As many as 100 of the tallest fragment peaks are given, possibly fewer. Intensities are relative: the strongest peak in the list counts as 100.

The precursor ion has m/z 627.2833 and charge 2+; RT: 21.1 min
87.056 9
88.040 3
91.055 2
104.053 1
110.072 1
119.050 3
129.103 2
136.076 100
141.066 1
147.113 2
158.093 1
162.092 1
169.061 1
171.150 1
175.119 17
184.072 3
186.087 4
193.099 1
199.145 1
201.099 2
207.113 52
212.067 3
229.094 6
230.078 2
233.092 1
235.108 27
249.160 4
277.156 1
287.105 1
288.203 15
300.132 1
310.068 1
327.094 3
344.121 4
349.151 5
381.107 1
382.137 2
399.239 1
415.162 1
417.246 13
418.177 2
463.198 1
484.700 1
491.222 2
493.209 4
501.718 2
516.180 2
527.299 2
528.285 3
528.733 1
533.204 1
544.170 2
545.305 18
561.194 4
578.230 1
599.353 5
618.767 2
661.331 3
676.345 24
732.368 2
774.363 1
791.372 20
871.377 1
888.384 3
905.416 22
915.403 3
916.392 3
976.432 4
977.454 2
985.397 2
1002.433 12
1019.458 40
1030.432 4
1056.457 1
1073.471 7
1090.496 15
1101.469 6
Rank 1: YANNDMQELR [very high]
Calculated monoisotopic mass: 1252.5506 Da; Mass error: +1.1 ppm; Intensity explained: 82%; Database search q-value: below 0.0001; Protein: 2-amino-3-ketobutyrate coenzyme A ligase (kbl, A0A6L9JRC1); Protein positions: 153-162; Organism: Photorhabdus laumondii; Precursor neutral mass: 1252.552 Da; Order not shown by the fragments: none
What each peak is: 87.056 is N immonium, 88.040 is D immonium, 104.053 is M immonium, 136.076 is Y immonium, 158.093 is y1-17, 175.119 is y1, 186.087 is int. AN, 201.099 is int. NN-28, 207.113 is a2, 229.094 is int. NN, 230.078 is int. ND, 235.108 is b2, 288.203 is y2, 300.132 is int. ANN, 344.121 is int. NND, 349.151 is b3, 399.239 is y3-18, 415.162 is int. ANND, 417.246 is y3, 463.198 is b4, 501.718 is y8-17(2+), 527.299 is y4-18, 545.305 is y4, 561.194 is b5-17, 618.767 is p-17(2+), 676.345 is y5, 791.372 is y6, 888.384 is y7-17, 905.416 is y7, 1002.433 is y8-17, 1019.458 is y8, 1073.471 is y9-17, 1090.496 is y9

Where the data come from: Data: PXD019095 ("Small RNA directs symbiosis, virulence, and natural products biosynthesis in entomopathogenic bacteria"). This sample is of Photorhabdus laumondii origin. Digest: trypsin. Measured on Q Exactive.